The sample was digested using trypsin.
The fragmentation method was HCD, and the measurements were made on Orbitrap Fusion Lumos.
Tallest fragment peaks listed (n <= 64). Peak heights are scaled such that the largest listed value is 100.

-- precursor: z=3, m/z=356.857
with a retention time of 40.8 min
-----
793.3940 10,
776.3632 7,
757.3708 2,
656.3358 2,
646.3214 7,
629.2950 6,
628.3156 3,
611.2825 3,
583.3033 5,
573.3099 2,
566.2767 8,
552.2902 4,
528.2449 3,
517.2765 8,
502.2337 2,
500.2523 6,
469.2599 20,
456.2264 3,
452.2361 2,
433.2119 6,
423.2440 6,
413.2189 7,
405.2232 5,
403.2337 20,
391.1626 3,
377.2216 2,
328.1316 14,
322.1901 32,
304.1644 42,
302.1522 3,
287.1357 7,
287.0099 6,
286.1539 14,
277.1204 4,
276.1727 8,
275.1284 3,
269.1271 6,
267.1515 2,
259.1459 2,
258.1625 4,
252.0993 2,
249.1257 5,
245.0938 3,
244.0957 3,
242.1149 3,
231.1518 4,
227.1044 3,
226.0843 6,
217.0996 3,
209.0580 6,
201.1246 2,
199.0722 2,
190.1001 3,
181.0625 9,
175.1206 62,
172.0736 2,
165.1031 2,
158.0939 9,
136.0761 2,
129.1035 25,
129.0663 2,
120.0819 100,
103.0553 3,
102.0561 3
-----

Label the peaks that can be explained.
* 175.12 = y1
* 304.16 = y2
* 403.23 = y3
* 517.28 = y4
* 646.32 = y5
* 793.39 = y6
* 276.17 = b2
* 423.24 = b3
* 552.29 = b4
* 158.09 = y1-NH3
* 286.15 = y2-H2O
* 287.14 = y2-NH3
* 500.25 = y4-NH3
* 628.32 = y5-H2O
* 629.30 = y5-NH3
* 776.36 = y6-NH3
* 452.24 = y7-H2O^2+
* 258.16 = b2-H2O
* 259.15 = b2-NH3
* 226.08 = int(EN-H2O)
* 244.10 = int(EN)
* 249.13 = int(FE-CO)
* 277.12 = int(FE)
* 391.16 = int(FEN)
* 102.06 = imm E
* 120.08 = imm F

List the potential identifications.
FKFENVER (near certain)

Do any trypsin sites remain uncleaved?
Uncut after K2; total 1.

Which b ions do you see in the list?
b2, b3 and b4.